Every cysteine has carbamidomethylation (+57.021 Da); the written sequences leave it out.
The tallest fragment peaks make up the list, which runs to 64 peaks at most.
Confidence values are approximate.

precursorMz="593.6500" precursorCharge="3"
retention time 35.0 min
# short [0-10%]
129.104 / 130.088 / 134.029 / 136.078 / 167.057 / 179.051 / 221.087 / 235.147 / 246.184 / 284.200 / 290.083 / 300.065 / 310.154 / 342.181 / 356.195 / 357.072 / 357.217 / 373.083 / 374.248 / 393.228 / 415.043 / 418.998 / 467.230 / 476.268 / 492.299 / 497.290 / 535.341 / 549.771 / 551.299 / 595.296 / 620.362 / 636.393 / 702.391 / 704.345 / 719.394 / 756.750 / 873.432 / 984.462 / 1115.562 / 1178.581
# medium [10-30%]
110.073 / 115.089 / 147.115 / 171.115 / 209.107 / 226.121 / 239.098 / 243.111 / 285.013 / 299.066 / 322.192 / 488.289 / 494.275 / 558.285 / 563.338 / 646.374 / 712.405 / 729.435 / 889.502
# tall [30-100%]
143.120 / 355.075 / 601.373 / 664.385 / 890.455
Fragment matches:
147.115 → y1
246.184 → y2
374.248 → y3
488.289 → y4
601.373 → y5
890.455 → y7
1115.562 → y9
558.285 → y9++
171.115 → b2
284.200 → b3
492.299 → b5
563.338 → b6
664.385 → b7
889.502 → b9
1178.581 → b11
129.104 → y1-H2O
130.088 → y1-NH3
357.217 → y3-NH3
873.432 → y7-NH3
549.771 → y9-NH3++
704.345 → y12-NH3++
646.374 → b7-H2O
143.120 → a2
535.341 → a6
636.393 → a7
209.107 → int AH
226.121 → int PQ
243.111 → int NQ
290.083 → int CQ[+0.9840]
310.154 → int HAT
322.192 → int IAH
342.181 → int NQV
356.195 → int INQ
393.228 → int IAHA
110.073 → imm H
Hits: {"GIIAHATPQCQ[+0.9840]INQVK": "high, 95%"}
Elemental formula: C76H127N23O24S; Theoretical neutral mass: 1777.9145 Da; Error: +7.7 ppm; Bond coverage: 11 of 15; Species: Homo sapiens; Residues whose order the peaks leave open: G1-I2, A4-H5, P8-Q9, C10-Q11

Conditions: The analysed material came from Homo sapiens. The digest was prepared with trypsin. Ions fragmented via HCD.